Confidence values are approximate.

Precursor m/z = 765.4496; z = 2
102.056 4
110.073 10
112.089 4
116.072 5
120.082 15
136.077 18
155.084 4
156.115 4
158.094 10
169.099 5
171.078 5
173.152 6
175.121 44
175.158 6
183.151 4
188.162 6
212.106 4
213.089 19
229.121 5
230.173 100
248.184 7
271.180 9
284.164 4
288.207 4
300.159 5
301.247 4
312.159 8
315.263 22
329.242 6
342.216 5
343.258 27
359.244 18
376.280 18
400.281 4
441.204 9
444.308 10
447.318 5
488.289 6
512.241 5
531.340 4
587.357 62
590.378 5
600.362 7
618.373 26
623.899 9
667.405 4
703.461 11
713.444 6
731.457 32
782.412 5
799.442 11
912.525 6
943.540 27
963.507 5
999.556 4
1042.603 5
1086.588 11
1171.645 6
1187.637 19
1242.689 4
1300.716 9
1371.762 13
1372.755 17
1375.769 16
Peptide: [+229.1629]-LTSSLPDVEALR 0.99
Mods: a TMT 6/10/11-plex tag on the N-terminus | Molecular formula: C64[13C]4H117N16[15N]O22 | Calculated monoisotopic mass: 1528.8664 Da | Error: +11.9 ppm | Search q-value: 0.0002 | Neutral mass: 1528.885 Da | Order not fixed by the main ion series: P6-D7
Peak assignments: 102.056 is imm E, 112.089 is imm R-NH3, 158.094 is y1-NH3, 175.121 is y1, 213.089 is int(PD), 229.121 is int(VE), 230.173 is tag ion, 271.180 is y2-NH3, 288.207 is y2, 300.159 is int(VEA), 312.159 is int(PDV), 315.263 is a1, 342.216 is y3-NH3, 343.258 is b1, 359.244 is y3, 441.204 is int(PDVE), 444.308 is b2, 488.289 is y4, 512.241 is int(PDVEA), 531.340 is b3, 587.357 is y5, 590.378 is a4, 600.362 is b4-H2O, 618.373 is b4, 703.461 is a5, 713.444 is b5-H2O, 731.457 is b5, 782.412 is y7-NH3, 799.442 is y7, 912.525 is y8, 943.540 is b7, 999.556 is y9, 1042.603 is b8, 1086.588 is y10, 1171.645 is b9, 1187.637 is y11, 1242.689 is b10

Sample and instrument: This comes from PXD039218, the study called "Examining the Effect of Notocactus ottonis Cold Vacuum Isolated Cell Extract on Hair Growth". The sample: organism: Mus musculus; material: skin; treatment: vehicle (propylene glycol, ethanol, water); time: 1 week; fraction: 4. Proteins were digested with trypsin. Mass spectrometer: Q Exactive. Fragmentation method: HCD.